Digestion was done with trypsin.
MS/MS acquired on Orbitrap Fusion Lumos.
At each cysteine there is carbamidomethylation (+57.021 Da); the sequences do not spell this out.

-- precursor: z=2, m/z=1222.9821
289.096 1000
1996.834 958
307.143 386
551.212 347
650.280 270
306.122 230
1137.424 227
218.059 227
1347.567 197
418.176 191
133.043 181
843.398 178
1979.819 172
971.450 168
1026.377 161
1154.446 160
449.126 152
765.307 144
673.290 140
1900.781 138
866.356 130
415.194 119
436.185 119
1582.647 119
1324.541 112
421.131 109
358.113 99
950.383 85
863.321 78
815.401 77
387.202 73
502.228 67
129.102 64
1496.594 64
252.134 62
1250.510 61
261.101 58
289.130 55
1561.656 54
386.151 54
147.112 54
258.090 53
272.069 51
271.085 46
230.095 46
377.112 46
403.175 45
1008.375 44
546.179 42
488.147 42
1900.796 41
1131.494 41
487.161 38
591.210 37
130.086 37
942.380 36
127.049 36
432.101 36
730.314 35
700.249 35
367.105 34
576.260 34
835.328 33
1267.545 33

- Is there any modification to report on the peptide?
  None.

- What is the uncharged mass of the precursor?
  2443.950 Da, obtained as 2 × (m/z − 1.00728).

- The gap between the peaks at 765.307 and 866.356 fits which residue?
  Delta = 101.049; match: threonine (T) (residue mass 101.048).

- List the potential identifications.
    CGACPPGYSGNGIQCTDVDECK	secure, 99%

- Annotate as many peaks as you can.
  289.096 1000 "b3"
1996.834 958 "y18"
307.143 386 "y2"
551.212 347 "y4"
650.280 270 "y5"
306.122 230 "?"
1137.424 227 "y9-NH3"
218.059 227 "b2"
1347.567 197 "?"
418.176 191 "y3-H2O"
133.043 181 "a1"
843.398 178 "?"
1979.819 172 "y18-NH3"
971.450 168 "?"
1026.377 161 "y8"
1154.446 160 "y9"
449.126 152 "b4"
765.307 144 "y6"
673.290 140 "?"
1900.781 138 "?"
866.356 130 "y7"
415.194 119 "internal-PPGY"
436.185 119 "y3"
1582.647 119 "y14"
1324.541 112 "y11"
421.131 109 "a4"
358.113 99 "?"
950.383 85 "?"
863.321 78 "b8"
815.401 77 "?"
387.202 73 "?"
502.228 67 "internal-PPGYS"
129.102 64 "y1-H2O"
1496.594 64 "?"
252.134 62 "internal-PPG"
1250.510 61 "y10-NH3"
261.101 58 "a3"
289.130 55 "y2-H2O"
1561.656 54 "?"
386.151 54 "internal-GACP"
147.112 54 "y1"
258.090 53 "internal-CP"
272.069 51 "?"
271.085 46 "b3-H2O"
230.095 46 "internal-CP-CO"
377.112 46 "internal-CTD"
403.175 45 "?"
1008.375 44 "y8-H2O"
546.179 42 "b5"
488.147 42 "?"
1900.796 41 "?"
1131.494 41 "?"
487.161 38 "?"
591.210 37 "?"
130.086 37 "y1-NH3"
942.380 36 "?"
127.049 36 "?"
432.101 36 "?"
730.314 35 "?"
700.249 35 "b7"
367.105 34 "?"
576.260 34 "?"
835.328 33 "?"
1267.545 33 "?"

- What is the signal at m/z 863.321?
  Identity of m/z 863.321: b8 - the first 8 residues (CGACPPGY), charge 1+.

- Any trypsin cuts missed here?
  None.

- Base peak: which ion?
  m/z 289.096 is due to b3, that is, the first 3 residues (CGA), charge 1+.

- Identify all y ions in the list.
  y1, y2, y3, y4, y5, y6, y7, y8, y9, y11, y14 and y18.